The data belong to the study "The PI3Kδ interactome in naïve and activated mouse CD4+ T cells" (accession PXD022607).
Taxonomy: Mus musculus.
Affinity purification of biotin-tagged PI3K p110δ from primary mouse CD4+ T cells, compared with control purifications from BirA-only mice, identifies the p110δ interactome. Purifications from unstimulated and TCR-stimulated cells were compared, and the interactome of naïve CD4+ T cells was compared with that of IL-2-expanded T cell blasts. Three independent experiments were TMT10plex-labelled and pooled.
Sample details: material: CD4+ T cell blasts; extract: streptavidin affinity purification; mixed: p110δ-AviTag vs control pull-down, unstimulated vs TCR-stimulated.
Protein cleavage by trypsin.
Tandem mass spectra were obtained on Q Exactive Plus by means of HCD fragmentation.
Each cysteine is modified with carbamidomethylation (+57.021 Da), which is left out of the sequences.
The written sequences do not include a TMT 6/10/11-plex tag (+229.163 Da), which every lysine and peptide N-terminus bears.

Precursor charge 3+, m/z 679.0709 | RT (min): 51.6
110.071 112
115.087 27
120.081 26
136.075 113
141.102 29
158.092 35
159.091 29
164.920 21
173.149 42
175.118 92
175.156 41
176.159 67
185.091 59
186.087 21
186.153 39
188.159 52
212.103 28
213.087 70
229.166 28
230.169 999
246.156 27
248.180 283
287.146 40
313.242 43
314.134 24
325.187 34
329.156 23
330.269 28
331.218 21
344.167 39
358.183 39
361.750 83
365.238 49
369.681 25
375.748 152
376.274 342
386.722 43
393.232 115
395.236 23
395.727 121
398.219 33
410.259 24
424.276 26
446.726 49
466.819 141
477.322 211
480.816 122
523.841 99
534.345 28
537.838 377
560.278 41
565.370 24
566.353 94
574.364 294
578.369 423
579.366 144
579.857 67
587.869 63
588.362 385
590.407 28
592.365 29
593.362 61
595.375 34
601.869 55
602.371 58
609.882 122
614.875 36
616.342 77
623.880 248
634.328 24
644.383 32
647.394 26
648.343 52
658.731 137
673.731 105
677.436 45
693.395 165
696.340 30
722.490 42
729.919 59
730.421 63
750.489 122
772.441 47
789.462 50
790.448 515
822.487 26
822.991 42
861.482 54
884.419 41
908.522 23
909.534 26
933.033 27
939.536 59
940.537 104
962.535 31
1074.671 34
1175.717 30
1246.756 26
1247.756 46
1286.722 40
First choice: YKPLNTAPNTTK (confidence 99%)
Elemental formula: C84[13C]12H158N19[15N]3O25 | Precursor mass error: -8.5 ppm | Backbone bonds with an ion: 10 of 11 | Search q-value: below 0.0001 | Source protein: Serine/threonine-protein phosphatase 1 regulatory subunit 10 (Ppp1r10, Q80W00) | Taxon: Mus musculus | Observed mass: 2034.191 Da
Identified fragments: immonium Y 136.08, whole tag 230.17, int PLN 325.19, a1 365.24, b2++ 375.75, y1 376.27, y5-NH3++ 386.72, b1 393.23, y5++ 395.24, b3++ 424.28, y2 477.32, b4++ 480.82, b5++ 537.84, y3 578.37, b6++ 588.36, b7-H2O++ 614.88, b7++ 623.88, a2 722.49, b2 750.49, y5-NH3 772.44, y5 789.46, b5 1074.67, b6 1175.72, b7 1246.76